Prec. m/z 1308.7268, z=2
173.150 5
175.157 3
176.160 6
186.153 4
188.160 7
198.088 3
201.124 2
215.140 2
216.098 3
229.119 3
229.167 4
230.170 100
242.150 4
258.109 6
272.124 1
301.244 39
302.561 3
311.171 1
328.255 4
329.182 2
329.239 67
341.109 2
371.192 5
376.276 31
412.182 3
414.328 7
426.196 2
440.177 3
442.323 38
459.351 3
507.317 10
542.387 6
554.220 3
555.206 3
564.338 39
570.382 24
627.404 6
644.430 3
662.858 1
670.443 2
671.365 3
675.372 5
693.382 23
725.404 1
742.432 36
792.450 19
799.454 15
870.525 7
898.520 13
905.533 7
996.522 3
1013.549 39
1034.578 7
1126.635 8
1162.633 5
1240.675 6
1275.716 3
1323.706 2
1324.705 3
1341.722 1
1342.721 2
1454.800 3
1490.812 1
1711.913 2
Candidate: [TMT6plex]-VIQGDGVDINTLQEIVEGMK[TMT6plex]
P(correct): 99%
Monoisotopic mass: 2615.4246 Da; Precursor error: +5.5 ppm; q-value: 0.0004; Protein: Nicotinamide phosphoribosyltransferase (Nampt, Q99KQ4); Location: 350-369
Explained peaks: 198.088 [int NT-H2O] | 201.124 [int DI-CO] | 215.140 [int TL] | 216.098 [int NT] | 229.119 [int DI] | 230.170 [cleaved tag] | 242.150 [int IQ] | 258.109 [int QE] | 272.124 [int DGV] | 301.244 [a1] | 311.171 [int INT-H2O] | 329.182 [int INT] | 329.239 [b1] | 371.192 [int LQE] | 376.276 [y1] | 414.328 [a2] | 442.323 [b2] | 507.317 [y2] | 542.387 [a3] | 564.338 [y3] | 570.382 [b3] | 627.404 [b4] | 675.372 [y4-H2O] | 693.382 [y4] | 725.404 [b5-NH3] | 742.432 [b5] | 792.450 [y5] | 799.454 [b6] | 870.525 [a7] | 898.520 [b7] | 905.533 [y6] | 996.522 [b8-NH3] | 1013.549 [b8] | 1034.578 [y7] | 1126.635 [b9] | 1162.633 [y8] | 1240.675 [b10] | 1275.716 [y9] | 1323.706 [b11-H2O] | 1324.705 [b11-NH3] | 1341.722 [b11] | 1342.721 [b11 isotope] | 1454.800 [b12] | 1490.812 [y11] | 1711.913 [b14]

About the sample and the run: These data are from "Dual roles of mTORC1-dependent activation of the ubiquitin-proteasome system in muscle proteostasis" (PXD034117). Sampled organism(s): Mus musculus. Sample details: material: skeletal muscle. Peptides were generated by digestion with trypsin. Acquired on Q Exactive HF.